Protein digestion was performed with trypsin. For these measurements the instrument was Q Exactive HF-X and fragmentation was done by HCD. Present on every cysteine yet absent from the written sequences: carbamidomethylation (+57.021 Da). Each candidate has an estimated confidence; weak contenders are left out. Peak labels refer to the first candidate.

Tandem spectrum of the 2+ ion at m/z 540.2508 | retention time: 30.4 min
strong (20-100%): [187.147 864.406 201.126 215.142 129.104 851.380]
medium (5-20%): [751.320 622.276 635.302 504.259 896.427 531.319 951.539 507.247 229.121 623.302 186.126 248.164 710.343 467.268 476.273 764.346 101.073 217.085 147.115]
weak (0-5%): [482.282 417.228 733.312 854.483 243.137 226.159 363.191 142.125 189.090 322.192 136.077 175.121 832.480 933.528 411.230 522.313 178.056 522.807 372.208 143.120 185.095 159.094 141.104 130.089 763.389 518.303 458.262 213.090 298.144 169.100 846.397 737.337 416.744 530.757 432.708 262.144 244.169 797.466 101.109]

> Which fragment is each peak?
175.12 → y1+ +R
417.23 → y4+ +GGQ
504.26 → y5+ +S
635.30 → y6+ +M
764.35 → y7+ +E
851.38 → y8+ +S
229.12 → b2+ +DI
298.14 → b3-H2O+
201.13 → a2+
101.07 → Q immonium

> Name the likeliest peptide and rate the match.
DISEMSGGQR (99%)
Likely co-fragmented peptide: TIIEDGSTDK, charge 2, m/z 539.78; its peaks: y1+ 147.12, b2+ 215.14, y2+ 262.14, y3+ 363.19, y5+ 507.25, y6+ 622.28, y7+ 751.32, y8+ 864.41